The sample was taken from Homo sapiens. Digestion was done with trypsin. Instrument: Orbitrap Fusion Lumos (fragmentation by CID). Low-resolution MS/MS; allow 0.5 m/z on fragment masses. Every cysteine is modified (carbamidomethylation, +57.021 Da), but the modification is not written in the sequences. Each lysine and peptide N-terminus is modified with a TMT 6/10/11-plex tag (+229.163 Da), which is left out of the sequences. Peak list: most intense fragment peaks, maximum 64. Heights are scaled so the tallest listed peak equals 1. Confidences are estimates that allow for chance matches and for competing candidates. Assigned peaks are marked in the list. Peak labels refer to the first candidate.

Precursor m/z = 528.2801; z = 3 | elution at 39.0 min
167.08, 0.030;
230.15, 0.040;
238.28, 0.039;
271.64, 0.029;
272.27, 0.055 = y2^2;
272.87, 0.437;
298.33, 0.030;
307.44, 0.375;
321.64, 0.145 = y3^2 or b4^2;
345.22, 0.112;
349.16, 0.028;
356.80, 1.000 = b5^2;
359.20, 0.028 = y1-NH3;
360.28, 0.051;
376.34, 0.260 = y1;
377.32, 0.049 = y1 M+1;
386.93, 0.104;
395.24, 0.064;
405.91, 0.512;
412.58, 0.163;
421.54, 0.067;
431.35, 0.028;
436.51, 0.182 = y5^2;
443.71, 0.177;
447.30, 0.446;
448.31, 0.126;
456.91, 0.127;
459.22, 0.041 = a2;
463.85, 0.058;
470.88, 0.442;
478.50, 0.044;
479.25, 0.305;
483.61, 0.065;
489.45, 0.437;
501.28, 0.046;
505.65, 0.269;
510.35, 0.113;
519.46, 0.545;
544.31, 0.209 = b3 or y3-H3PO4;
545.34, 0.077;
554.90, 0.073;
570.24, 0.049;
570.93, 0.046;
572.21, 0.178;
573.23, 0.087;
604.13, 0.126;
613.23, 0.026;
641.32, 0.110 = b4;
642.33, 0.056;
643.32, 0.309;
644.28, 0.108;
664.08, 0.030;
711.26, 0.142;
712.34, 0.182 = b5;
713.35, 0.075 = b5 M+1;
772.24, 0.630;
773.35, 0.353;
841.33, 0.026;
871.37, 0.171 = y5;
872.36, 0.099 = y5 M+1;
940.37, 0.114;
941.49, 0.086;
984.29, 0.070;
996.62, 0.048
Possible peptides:
1. QEGPATQVS(ph)K | 0.95
Elemental formula: C59[13C]8H114N15[15N]2O24P; Bonds covered: 4 of 9; Species: Homo sapiens; Measured neutral mass: 1581.818 Da; Residues whose order the peaks leave open: Q1-P4, T6-V8